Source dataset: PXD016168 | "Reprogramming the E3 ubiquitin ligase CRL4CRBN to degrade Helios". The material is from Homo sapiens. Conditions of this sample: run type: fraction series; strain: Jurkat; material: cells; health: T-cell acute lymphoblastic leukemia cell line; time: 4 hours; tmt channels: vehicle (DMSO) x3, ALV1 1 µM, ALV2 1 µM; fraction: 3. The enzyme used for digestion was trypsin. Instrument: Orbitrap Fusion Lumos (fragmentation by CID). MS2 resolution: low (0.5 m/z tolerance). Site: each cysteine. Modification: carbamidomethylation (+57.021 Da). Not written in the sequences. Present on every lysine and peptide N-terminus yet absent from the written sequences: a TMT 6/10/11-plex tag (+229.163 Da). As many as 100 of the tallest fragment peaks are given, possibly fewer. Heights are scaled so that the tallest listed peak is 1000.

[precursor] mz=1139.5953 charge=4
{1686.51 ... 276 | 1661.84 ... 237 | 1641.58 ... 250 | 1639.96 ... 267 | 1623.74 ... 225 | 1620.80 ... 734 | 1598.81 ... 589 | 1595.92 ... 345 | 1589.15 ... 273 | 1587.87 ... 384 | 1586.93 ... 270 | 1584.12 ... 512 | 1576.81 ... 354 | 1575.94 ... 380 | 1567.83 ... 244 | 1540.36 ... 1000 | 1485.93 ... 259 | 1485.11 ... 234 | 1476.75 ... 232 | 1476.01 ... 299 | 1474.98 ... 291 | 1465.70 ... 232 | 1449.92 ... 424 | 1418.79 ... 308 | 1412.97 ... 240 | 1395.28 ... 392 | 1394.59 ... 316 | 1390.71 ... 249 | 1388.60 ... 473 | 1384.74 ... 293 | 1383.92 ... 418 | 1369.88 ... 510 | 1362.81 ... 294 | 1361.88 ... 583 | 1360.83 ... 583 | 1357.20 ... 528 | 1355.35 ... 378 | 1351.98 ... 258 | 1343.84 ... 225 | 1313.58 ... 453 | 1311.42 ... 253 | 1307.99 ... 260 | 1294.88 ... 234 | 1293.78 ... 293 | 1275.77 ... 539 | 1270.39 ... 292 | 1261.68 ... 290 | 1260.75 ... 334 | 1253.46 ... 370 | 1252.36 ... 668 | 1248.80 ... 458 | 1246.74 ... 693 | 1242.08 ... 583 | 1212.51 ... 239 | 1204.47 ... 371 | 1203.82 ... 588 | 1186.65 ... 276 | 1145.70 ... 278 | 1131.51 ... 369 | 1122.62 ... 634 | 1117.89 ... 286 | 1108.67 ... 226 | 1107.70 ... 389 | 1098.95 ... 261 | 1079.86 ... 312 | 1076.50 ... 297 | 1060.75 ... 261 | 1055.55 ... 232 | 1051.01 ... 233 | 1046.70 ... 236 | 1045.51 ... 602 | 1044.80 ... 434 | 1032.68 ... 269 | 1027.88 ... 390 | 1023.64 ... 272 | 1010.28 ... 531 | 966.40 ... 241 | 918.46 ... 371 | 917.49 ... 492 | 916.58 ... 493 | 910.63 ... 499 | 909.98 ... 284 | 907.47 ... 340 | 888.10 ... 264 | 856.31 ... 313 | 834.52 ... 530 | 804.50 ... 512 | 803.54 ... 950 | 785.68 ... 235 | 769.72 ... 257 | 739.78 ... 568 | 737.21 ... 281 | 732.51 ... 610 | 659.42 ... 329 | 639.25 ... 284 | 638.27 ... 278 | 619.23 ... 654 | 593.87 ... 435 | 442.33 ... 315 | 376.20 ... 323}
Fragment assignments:
  376.20 y1 +K
  732.51 y4 +LNE
  803.54 y5 +A
  1044.80 y7 +QI
  1360.83 y10 +TQS
  1587.87 y12 +NL
  442.33 b2 +IV
  1045.51 b7
  1390.71 b10 +TML
  909.98 b14^2
  1260.75 b20^2
  1311.42 b21^2 +T
  1485.11 b24^2 +YLA
  1598.81 b26^2 +NL
  1343.84 y10-NH3
  1383.92 b22-H2O^2
  1476.01 b24-H2O^2
  916.58 y6 or b6
  1639.96 y27^2 or b27-H2O^2
  804.50 y5 M+1
  1046.70 b7 M+1
  1361.88 y10 M+1
Match: IVPDDFETMLNSNINDLLM(+15.99)VTYLANLTQSQIALNEK - low, 50% / IVPDDFETM(+15.99)LNSNINDLLMVTYLANLTQSQIALNEK - low, 40%
The doubt is over which residue is modified.
Protein: Eukaryotic translation initiation factor 3 subunit F (EIF3F, O00303); Protein positions: 318-353; Protein's organism: Homo sapiens; Measured neutral mass: 4554.352 Da